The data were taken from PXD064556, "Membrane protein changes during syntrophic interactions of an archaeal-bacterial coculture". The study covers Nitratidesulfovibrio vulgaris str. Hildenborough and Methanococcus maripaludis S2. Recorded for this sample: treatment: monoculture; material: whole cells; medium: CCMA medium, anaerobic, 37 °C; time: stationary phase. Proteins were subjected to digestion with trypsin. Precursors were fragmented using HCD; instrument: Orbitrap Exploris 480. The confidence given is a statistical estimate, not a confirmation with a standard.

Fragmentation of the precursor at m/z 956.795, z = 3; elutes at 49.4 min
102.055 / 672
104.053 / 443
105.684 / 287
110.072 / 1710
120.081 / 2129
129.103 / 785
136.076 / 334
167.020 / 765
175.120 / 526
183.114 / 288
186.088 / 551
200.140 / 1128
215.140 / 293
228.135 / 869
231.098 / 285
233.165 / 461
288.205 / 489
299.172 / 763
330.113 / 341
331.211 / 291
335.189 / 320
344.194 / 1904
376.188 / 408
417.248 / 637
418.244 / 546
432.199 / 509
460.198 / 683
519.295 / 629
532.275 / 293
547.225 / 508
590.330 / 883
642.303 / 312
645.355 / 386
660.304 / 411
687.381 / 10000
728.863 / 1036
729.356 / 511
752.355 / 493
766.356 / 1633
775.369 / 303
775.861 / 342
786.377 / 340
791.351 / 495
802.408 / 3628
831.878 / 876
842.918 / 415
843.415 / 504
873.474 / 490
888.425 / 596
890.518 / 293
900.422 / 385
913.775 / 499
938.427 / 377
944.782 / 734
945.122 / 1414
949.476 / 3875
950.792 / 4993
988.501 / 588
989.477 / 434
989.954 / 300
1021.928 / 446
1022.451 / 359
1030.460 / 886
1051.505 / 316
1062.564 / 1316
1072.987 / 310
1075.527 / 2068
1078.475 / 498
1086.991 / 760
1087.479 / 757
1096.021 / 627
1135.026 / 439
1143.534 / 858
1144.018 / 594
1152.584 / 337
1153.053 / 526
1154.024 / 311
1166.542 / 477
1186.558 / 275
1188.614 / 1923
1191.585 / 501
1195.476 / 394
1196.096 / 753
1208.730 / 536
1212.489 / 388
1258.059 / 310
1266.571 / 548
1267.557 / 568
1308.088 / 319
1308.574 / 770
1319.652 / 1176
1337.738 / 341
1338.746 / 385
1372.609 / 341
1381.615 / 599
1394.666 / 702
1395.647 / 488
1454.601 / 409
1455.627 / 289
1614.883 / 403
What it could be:
1. EPGGHSIMFLDIDHMISDEVLDEIR (confident)
PTMs: none
Formula: C124H194N32O42S2
Theoretical neutral mass: 2867.3470 Da
Intensity explained: 38%
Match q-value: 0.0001
Protein: D-3-phosphoglycerate dehydrogenase (serA, Q6LWW6)
Residues: 486-510
Species: Methanococcus maripaludis
Precursor neutral mass: 2867.363 Da
Residues whose order the peaks leave open: P2-H5, M8-L10, E19-V20
Labelled peaks: {"102.055": "a1", "104.053": "immonium M", "110.072": "immonium H", "120.081": "immonium F", "175.120": "y1", "288.205": "y2", "376.188": "FLD internal", "417.248": "y3", "460.198": "b5-18", "532.275": "y4", "547.225": "b6-18", "645.355": "y5", "660.304": "b7-18", "728.863": "y12^2", "766.356": "b14-18^2", "775.369": "b14^2", "786.377": "y13^2", "791.351": "b8-18", "831.878": "b15-18^2", "842.918": "y14^2", "843.415": "y14^2 iso1", "873.474": "y7", "888.425": "b16-18^2", "900.422": "y15^2", "913.775": "y24^3", "938.427": "b9-18", "950.792": "precursor-18^3", "988.501": "y8", "1051.505": "b10-18", "1075.527": "y9", "1096.021": "y18^2", "1152.584": "y19^2", "1166.542": "b11-18", "1188.614": "y10", "1196.096": "y20^2", "1319.652": "y11", "1394.666": "b13-18"}